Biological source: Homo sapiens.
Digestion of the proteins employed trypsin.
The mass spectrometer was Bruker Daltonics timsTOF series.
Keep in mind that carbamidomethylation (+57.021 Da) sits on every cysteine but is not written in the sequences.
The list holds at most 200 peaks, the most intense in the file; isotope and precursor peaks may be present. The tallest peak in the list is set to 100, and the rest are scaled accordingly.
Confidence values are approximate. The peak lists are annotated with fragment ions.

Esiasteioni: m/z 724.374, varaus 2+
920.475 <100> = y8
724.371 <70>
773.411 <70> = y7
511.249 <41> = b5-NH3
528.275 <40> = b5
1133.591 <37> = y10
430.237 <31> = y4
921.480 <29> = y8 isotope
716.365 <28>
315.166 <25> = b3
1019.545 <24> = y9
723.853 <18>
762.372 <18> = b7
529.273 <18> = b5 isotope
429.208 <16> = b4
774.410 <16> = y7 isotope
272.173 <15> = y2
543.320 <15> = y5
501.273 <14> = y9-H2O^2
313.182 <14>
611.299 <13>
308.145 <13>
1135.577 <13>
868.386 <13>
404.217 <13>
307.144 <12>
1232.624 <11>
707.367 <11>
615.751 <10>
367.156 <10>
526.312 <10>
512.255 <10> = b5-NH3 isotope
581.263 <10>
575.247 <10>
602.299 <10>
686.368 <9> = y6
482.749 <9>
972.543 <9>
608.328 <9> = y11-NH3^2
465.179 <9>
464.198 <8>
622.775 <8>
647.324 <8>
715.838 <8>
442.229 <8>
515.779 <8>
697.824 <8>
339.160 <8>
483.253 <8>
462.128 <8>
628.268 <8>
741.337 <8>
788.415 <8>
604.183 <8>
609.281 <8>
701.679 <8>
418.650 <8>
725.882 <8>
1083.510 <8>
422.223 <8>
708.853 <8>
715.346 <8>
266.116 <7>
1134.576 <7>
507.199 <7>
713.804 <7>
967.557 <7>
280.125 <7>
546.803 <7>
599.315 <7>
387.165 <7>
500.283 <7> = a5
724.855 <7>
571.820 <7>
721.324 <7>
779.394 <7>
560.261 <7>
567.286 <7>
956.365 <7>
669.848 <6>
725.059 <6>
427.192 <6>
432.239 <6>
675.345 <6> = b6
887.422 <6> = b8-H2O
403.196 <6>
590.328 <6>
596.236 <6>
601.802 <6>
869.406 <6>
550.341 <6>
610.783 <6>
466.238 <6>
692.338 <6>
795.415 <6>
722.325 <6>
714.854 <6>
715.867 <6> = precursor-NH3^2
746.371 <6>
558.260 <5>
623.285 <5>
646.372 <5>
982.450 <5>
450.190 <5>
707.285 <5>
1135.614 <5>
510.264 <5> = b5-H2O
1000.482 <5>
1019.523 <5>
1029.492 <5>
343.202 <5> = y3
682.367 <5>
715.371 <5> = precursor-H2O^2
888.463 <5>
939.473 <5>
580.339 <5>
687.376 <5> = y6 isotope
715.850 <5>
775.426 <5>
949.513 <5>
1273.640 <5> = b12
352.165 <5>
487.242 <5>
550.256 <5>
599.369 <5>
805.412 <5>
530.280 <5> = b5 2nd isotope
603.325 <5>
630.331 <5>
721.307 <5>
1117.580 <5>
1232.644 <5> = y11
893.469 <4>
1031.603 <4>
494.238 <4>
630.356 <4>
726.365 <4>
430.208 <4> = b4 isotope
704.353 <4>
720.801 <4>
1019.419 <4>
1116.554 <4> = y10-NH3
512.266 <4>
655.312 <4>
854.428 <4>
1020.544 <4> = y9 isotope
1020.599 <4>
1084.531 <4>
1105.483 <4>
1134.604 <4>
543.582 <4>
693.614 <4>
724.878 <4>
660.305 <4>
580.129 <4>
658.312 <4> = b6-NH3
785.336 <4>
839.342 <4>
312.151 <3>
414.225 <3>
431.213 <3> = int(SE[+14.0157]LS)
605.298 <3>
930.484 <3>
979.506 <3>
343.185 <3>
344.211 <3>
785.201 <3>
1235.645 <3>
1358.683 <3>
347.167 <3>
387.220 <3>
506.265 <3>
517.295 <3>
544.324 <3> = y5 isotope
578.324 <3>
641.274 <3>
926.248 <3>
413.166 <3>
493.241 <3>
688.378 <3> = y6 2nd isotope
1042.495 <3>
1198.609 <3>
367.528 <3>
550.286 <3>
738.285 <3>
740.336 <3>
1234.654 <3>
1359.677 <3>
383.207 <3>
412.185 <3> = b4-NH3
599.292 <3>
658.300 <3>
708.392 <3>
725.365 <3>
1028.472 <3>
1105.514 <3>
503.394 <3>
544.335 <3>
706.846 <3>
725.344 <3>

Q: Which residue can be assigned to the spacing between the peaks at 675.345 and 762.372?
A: gap=87.027; residue=serine (S); residue mass=87.032

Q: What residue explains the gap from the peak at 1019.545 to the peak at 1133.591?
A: The distance between the peaks is 114.046, which fits the residue mass of asparagine (N), 114.043.

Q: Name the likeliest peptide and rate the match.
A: TNVNVFSE[+14.0157]LSAPR (90%)